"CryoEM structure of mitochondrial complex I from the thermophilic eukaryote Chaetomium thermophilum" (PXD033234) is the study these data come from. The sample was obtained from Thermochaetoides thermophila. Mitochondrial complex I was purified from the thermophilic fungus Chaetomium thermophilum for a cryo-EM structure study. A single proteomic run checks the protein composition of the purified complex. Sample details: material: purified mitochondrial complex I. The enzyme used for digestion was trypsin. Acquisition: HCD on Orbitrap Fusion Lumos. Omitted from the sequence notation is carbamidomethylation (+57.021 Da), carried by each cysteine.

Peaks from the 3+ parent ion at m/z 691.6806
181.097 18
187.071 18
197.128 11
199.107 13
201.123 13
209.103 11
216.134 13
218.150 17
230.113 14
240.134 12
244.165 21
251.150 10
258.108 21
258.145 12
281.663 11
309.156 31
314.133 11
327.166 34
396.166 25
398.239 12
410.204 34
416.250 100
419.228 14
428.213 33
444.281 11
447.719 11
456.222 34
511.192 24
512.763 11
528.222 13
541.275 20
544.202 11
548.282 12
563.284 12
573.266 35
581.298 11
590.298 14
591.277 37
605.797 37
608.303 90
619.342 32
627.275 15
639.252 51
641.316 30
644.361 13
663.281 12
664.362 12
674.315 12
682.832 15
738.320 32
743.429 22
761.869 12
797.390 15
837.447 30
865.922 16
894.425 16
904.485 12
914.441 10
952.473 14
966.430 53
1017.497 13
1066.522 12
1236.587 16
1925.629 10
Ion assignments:
- 281.66: y4(2+)
- 619.34: y5
- 837.45: y7
- 419.23: y7(2+)
- 952.47: y8
- 1066.52: y9
- 590.30: y10(2+)
- 761.87: y13(2+)
- 797.39: y14(2+)
- 865.92: y15(2+)
- 894.43: b8
- 447.72: b8(2+)
- 1236.59: b11
- 581.30: y10-18(2+)
- 197.13: b2-18
Plausible peptides:
- LTQHALDDLNDFAGHHLR	firm
Modifications: none; Molecular formula: C90H137N29O28; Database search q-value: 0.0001